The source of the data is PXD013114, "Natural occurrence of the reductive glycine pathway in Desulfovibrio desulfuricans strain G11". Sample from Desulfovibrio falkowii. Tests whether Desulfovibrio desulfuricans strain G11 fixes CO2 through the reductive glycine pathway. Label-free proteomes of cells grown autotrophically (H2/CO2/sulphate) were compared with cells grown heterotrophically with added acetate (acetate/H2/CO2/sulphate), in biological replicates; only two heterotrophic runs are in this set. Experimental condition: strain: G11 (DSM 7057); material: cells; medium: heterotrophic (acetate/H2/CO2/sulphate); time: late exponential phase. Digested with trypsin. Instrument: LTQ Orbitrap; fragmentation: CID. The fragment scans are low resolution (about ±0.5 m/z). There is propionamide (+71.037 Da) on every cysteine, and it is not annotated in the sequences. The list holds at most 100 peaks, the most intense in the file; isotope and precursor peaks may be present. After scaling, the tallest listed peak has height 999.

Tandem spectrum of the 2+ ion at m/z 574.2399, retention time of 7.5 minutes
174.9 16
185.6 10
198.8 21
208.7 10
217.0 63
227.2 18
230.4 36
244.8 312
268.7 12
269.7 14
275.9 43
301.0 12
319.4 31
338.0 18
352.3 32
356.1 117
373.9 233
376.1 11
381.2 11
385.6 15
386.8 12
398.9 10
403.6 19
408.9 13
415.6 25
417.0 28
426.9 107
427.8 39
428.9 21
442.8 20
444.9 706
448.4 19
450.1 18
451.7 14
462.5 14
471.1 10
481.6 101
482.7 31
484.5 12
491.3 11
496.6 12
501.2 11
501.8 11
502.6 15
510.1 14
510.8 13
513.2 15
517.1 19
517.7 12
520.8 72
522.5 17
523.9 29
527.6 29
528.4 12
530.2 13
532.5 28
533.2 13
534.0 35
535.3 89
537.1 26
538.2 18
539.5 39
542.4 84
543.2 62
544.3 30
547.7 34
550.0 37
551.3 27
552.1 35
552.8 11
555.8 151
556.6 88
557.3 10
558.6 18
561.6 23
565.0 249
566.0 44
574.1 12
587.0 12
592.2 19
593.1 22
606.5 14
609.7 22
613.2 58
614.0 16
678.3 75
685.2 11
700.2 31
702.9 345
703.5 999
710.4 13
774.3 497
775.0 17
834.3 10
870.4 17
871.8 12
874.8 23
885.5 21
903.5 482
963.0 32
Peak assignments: a2 217.0 | b2 244.8 | b3-H2O 356.1 | b3 373.9 | b4 444.9 | y5 535.3 | b5 542.4 | p-H2O++ 565.0 | b6 613.2 | b7 700.2 | y7 703.5 | y8 774.3 | y9-H2O 885.5 | y9 903.5
Best hit: DEEAPASEGDK
Probability: 99%
Molecular formula: C45H70N12O23 | Calculated mass: 1146.4677 Da | Matched intensity: 61% | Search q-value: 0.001 | Residues whose order the peaks leave open: D1-E2, E8-K11